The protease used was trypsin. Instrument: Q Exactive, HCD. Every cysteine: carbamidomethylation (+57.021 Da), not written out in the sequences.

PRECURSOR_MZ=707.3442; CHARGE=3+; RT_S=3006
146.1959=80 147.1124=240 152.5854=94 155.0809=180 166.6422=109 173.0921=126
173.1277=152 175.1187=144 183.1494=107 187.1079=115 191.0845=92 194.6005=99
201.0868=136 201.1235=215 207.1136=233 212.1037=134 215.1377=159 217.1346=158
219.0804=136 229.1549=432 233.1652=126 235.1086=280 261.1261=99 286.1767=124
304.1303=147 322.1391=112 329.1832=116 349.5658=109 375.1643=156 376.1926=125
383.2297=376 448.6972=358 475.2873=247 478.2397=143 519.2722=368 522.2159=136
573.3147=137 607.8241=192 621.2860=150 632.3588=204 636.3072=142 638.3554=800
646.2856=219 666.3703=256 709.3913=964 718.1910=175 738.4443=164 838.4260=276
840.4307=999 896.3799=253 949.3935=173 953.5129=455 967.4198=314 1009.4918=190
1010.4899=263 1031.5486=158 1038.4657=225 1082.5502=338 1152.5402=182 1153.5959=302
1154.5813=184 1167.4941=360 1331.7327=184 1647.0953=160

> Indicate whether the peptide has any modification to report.
Yes. Modification(s): oxidation on M7.

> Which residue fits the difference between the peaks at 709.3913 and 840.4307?
The interval measures 131.0394 and matches methionine (M), residue mass 131.0405.

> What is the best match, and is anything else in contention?
YASAEVM[+15.9949]AGAAEIMAYGTAVK
Probability: 99%

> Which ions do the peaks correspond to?
y1+ = 147.1124 | y5+ = 475.2873 | y6+ = 638.3554 | y7+ = 709.3913 | y8+ = 840.4307 | y9+ = 953.5129 | y10+ = 1082.5502 | y11+ = 1153.5959 | b2+ = 235.1086 | b3+ = 322.1391 | b5+ = 522.2159 | b6+ = 621.2860 | b9+ = 896.3799 | b10+ = 967.4198 | b11+ = 1038.4657 | b12+ = 1167.4941 | y2-NH3+ = 229.1549 | y4-NH3++ = 201.1235 | b3-H2O+ = 304.1303 | b4-H2O+ = 375.1643 | b10-H2O+ = 949.3935 | a2+ = 207.1136 | TA-H2O internal = 155.0809 | TA internal = 173.0921 | M[+15.9949]A-CO internal = 191.0845 | AE internal = 201.0868 | M[+15.9949]A internal = 219.0804 | GTAV internal = 329.1832

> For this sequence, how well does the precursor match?
We calculate m/z 707.3395, so the error is +6.7 ppm.

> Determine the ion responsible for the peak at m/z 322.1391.
That's b3+ at m/z 322.1391, in other words the first 3 residues (YAS), charge 1+.

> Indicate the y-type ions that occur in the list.
y1, y5, y6, y7, y8, y9, y10 and y11.

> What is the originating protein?
UPF0145 protein ANACAC_00028 (ANACAC_00028, B0M901, Anaerostipes caccae), residues 81 to 101.